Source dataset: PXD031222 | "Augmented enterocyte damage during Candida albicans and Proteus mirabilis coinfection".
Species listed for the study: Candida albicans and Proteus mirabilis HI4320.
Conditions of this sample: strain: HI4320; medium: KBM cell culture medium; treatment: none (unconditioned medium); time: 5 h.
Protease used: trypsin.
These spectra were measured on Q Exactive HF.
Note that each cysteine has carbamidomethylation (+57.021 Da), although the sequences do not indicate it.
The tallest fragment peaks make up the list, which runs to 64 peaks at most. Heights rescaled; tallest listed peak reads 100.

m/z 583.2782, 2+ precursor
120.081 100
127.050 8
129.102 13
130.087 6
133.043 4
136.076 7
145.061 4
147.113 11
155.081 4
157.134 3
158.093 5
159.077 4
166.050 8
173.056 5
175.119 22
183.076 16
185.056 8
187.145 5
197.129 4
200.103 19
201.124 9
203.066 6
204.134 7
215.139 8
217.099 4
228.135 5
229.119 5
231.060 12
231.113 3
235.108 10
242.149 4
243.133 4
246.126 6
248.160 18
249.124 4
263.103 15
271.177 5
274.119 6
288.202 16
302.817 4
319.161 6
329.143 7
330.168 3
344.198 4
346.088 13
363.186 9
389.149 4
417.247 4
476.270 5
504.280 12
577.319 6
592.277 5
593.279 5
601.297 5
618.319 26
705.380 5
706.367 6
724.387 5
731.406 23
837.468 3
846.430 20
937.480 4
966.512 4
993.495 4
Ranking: {"GDFDLNSELR": "99%"}
Theoretical neutral mass: 1164.5411 Da; Precursor mass error: +0.6 ppm; Species: Proteus mirabilis; Order not shown by the fragments: G1-D2
Annotation:
120.081 100 Imm-F
127.050 8 unknown
129.102 13 unknown
130.087 6 unknown
133.043 4 unknown
136.076 7 unknown
145.061 4 a2
147.113 11 unknown
155.081 4 unknown
157.134 3 unknown
158.093 5 y1-17
159.077 4 unknown
166.050 8 unknown
173.056 5 b2
175.119 22 y1
183.076 16 unknown
185.056 8 unknown
187.145 5 unknown
197.129 4 unknown
200.103 19 unknown
201.124 9 internal-DL-28
203.066 6 unknown
204.134 7 unknown
215.139 8 internal-EL-28
217.099 4 unknown
228.135 5 internal-LN
229.119 5 internal-DL
231.060 12 unknown
231.113 3 unknown
235.108 10 internal-DF-28
242.149 4 unknown
243.133 4 internal-EL
246.126 6 unknown
248.160 18 unknown
249.124 4 unknown
263.103 15 internal-DF
271.177 5 y2-17
274.119 6 unknown
288.202 16 y2
302.817 4 unknown
319.161 6 unknown
329.143 7 unknown
330.168 3 internal-SEL
344.198 4 unknown
346.088 13 unknown
363.186 9 unknown
389.149 4 unknown
417.247 4 y3
476.270 5 unknown
504.280 12 y4
577.319 6 unknown
592.277 5 unknown
593.279 5 unknown
601.297 5 y5-17
618.319 26 y5
705.380 5 unknown
706.367 6 unknown
724.387 5 unknown
731.406 23 y6
837.468 3 unknown
846.430 20 y7
937.480 4 unknown
966.512 4 unknown
993.495 4 y8